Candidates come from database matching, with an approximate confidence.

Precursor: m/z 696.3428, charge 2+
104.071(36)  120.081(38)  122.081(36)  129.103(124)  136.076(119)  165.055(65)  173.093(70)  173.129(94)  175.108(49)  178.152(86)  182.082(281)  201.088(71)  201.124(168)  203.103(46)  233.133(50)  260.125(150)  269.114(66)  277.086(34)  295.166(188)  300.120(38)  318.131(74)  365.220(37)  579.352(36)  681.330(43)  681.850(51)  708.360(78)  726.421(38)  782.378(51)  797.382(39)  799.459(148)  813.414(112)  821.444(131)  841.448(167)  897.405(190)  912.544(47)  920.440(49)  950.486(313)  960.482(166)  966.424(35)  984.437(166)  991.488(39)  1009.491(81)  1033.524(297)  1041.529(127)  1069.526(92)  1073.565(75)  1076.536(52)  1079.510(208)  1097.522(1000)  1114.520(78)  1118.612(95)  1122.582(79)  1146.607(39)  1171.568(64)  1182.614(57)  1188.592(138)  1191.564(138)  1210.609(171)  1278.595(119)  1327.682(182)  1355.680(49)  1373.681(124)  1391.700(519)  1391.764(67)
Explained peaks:
immonium Y: 136.08
a2: 173.13
y1: 182.08
b2: 201.12
y2: 295.17
b6: 708.36
b7: 821.44
b8: 950.49
b9-CH4SO: 1033.52
a9: 1069.53
y8: 1076.54
b9-H2O: 1079.51
b9: 1097.52
b10-CH4SO: 1146.61
a10: 1182.61
y9: 1191.56
b10: 1210.61
y10: 1278.60
Putative peptide: LSDTKYLEM[Oxidation]IY (prob. 99%)
Mods: oxidation on M9 | Chemical formula: C63H98N12O21S | Monoisotopic mass: 1390.6690 Da | Mass error: +1.5 ppm | Share of listed intensity explained: 46% | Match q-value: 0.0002 | Species: Homo sapiens | Neutral mass: 1390.671 Da

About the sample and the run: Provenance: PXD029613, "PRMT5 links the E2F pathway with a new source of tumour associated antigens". Species of origin: Homo sapiens. Recorded for this sample: strain: HCT116; material: colon cancer cells. The experiment did not involve protease digestion of the sample. The instrument used was Orbitrap Fusion Lumos.